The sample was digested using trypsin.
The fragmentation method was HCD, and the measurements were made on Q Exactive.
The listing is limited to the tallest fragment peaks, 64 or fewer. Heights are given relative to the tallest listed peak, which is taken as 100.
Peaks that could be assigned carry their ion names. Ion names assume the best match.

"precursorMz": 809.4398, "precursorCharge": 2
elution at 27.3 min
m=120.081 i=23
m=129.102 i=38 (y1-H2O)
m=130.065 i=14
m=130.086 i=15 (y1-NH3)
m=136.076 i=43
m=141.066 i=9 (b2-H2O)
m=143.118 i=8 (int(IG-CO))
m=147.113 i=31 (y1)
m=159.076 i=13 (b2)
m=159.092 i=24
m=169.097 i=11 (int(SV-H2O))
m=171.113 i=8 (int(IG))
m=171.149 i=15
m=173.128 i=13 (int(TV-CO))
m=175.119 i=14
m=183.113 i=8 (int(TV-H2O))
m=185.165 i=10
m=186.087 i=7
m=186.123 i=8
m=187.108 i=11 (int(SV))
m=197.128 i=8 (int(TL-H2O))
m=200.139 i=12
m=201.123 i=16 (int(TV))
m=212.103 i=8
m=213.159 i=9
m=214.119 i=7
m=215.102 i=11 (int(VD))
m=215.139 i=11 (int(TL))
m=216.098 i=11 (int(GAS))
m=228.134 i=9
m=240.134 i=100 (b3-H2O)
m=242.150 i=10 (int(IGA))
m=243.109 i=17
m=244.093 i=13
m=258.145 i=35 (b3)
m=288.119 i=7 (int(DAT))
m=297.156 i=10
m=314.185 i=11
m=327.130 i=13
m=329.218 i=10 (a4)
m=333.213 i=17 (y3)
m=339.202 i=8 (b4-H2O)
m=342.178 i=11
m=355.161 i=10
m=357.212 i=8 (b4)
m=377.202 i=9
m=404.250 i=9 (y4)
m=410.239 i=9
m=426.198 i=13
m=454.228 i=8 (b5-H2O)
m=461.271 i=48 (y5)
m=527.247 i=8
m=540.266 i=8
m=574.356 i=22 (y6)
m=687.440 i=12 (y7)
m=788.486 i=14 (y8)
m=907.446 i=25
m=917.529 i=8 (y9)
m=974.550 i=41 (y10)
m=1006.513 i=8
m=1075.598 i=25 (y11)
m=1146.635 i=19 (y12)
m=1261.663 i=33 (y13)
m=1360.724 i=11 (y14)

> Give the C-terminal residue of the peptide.
The residue is lysine (K).

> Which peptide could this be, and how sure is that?
GTVVDATGETLIGASVK [almost certain]

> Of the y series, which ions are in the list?
y1, y3, y4, y5, y6, y7, y8, y9, y10, y11, y12, y13 and y14.

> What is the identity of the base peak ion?
The peak at m/z 240.134 is b3-H2O: the first 3 residues (GTV), charge 1+ after loss of water.